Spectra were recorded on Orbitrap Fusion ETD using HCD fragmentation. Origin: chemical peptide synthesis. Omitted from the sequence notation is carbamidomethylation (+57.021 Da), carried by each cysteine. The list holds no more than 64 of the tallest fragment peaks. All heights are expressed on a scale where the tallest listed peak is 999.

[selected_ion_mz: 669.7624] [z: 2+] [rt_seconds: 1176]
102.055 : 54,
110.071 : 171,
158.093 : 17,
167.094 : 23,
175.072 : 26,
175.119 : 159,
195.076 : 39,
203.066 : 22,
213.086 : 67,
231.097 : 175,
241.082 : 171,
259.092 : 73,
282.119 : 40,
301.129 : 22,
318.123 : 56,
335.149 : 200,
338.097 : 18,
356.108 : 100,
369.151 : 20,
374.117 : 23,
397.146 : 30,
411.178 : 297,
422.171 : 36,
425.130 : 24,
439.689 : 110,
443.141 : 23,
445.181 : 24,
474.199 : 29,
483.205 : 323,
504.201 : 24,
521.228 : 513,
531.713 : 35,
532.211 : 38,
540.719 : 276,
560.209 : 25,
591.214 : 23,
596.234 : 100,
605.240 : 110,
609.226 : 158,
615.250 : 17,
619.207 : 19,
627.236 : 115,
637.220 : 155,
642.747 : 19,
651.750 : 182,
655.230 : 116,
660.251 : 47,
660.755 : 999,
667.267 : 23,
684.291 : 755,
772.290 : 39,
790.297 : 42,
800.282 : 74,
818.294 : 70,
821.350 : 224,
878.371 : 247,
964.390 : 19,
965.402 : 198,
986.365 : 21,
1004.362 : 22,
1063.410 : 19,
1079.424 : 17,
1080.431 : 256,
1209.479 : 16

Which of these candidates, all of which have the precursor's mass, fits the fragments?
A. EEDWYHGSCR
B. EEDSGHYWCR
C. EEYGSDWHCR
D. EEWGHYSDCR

B; EEDSGHYWCR.

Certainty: 0.99
Annotated peaks: 175.119 [y1]; 335.149 [y2]; 521.228 [y3]; 684.291 [y4]; 821.350 [y5]; 411.178 [y5++]; 878.371 [y6]; 439.689 [y6++]; 965.402 [y7]; 483.205 [y7++]; 1080.431 [y8]; 540.719 [y8++]; 1209.479 [y9]; 605.240 [y9++]; 259.092 [b2]; 374.117 [b3]; 655.230 [b6]; 818.294 [b7]; 158.093 [y1-NH3]; 318.123 [y2-NH3]; 504.201 [y3-NH3]; 667.267 [y4-NH3]; 474.199 [y7-H2O++]; 1063.410 [y8-NH3]; 531.713 [y8-H2O++]; 532.211 [y8-NH3++]; 596.234 [y9-H2O++]; 241.082 [b2-H2O]; 356.108 [b3-H2O]; 443.141 [b4-H2O]; 637.220 [b6-H2O]; 800.282 [b7-H2O]; 986.365 [b8-H2O]; 102.055 [a1]; 231.097 [a2]; 627.236 [a6]; 790.297 [a7]; 660.755 [precursor-H2O++]; 175.072 [DS-CO internal]; 203.066 [DS internal]; 282.119 [SGH internal]; 301.129 [HY internal]; 397.146 [DSGH internal]; 445.181 [SGHY internal]; 110.071 [imm. H]